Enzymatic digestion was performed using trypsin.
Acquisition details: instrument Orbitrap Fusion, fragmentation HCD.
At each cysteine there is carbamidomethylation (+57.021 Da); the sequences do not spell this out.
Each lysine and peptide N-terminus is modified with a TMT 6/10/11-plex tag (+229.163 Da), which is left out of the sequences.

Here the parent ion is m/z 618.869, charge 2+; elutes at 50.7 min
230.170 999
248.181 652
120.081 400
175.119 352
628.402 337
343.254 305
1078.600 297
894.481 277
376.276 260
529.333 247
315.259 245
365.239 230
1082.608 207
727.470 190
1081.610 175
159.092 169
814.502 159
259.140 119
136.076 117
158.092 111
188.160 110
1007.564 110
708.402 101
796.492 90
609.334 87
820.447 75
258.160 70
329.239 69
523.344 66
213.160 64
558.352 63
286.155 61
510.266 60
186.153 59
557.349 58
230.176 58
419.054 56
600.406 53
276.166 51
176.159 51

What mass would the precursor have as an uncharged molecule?
M = (m/z − 1.00728) × 2 = 1235.723 Da.

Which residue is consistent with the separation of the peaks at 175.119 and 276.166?
The spacing of 101.047 matches threonine (T), whose residue mass is 101.048.

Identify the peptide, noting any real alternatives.
LWVVSFTR
Reliability: 0.99

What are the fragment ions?
175.119 [y(1)], 276.166 [y(2)], 510.266 [y(4)], 609.334 [y(5)], 708.402 [y(6)], 894.481 [y(7)], 343.254 [b(1)], 529.333 [b(2)], 628.402 [b(3)], 727.470 [b(4)], 814.502 [b(5)], 158.092 [y(1)-NH3], 259.140 [y(2)-NH3], 796.492 [b(5)-H2O], 315.259 [a(1)], 600.406 [a(3)], 258.160 [internal WV-CO], 286.155 [internal WV], 120.081 [immonium F], 159.092 [immonium W], 230.170 [cleaved tag]